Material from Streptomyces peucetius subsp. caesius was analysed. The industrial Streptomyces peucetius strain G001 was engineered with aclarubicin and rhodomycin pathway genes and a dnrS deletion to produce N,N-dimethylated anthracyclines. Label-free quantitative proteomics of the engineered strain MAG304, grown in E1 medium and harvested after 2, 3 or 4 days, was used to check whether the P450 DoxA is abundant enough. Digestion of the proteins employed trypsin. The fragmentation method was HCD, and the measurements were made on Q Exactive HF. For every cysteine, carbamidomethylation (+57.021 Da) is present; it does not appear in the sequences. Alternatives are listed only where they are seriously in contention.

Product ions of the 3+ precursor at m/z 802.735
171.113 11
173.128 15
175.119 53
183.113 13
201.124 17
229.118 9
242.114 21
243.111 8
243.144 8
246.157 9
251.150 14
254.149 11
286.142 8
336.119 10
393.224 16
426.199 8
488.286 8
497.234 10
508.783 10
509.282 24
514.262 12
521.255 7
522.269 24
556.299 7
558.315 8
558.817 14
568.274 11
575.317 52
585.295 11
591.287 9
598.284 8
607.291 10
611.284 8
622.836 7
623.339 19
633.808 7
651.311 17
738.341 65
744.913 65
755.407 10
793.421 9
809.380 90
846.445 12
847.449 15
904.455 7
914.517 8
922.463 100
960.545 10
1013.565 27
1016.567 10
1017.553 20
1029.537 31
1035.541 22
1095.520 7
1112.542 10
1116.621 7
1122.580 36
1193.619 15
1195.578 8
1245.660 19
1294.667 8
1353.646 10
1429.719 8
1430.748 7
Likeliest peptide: VTAGNAAGLNDGATASIIASEEFAR
Probability: 99%
Runners-up: n/a
Modified residues: none | Calculated monoisotopic mass: 2405.1823 Da | Intensity explained: 55% | Backbone bonds with an ion: 16 of 24 | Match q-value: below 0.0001 | Taxon: Streptomyces peucetius | Neutral mass: 2405.183 Da
Peak annotations: 171.113 int. GL, 173.128 a2, 175.119 y1, 183.113 b2-H2O, 201.124 b2, 243.111 int. AGN, 246.157 y2, 254.149 b3-H2O, 393.224 y3, 426.199 b5-NH3, 497.234 b6-NH3, 514.262 b6, 522.269 y4, 568.274 b7-NH3, 585.295 b7, 651.311 y5, 738.341 y6, 755.407 b9, 809.380 y7, 904.455 y8-H2O, 922.463 y8, 1035.541 y9, 1112.542 b13, 1122.580 y10, 1193.619 y11, 1195.578 b14-H2O, 1294.667 y12, 1353.646 b16-H2O